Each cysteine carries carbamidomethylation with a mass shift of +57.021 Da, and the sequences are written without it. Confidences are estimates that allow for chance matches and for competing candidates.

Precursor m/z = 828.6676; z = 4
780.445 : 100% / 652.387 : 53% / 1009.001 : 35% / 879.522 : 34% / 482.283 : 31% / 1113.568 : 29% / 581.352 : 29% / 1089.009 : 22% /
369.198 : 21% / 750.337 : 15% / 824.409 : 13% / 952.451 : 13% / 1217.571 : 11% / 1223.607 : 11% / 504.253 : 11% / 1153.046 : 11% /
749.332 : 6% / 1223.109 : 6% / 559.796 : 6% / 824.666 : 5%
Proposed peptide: EIAEHALTATVVASEHEDLCQQVQAVLHGR, probable
Modifications: only the fixed ones; Chemical formula: C140H227N43O48S; Calculated mass: 3310.6364 Da; Error: +1.5 ppm; Cleavages seen: 10 of 29; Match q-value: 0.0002; Stretches of unproven order: E1-D18, H28-R30
Peaks accounted for: y7 (780.445); y6 (652.387); b19 2+ (1009.001); y8 (879.522); y4 (482.283); y5 (581.352); b20 2+ (1089.009); y3 (369.198); p-NH3 4+ (824.409); b18 2+ (952.451); b21 2+ (1153.046); b11-H2O 2+ (559.796); p-NH3 4+ isotope (824.666)

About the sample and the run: The sample derives from Pseudomonas putida KT2440. Cells grown in M9 glucose + casamino acids to mid-log (OD580 ~1.0); whole-cell proteome trypsin digested; label-free LC-MS/MS on Agilent 1200 nanoLC with LTQ Orbitrap XL; MaxQuant/Perseus quantification. Recorded for this sample: strain: PaW85 (KT2440 isogenic); material: whole cells; genotype: rluA deletion; medium: M9 glucose + casamino acids; time: mid-log phase. Proteolytic enzyme: trypsin. The spectra were recorded on LTQ Orbitrap XL.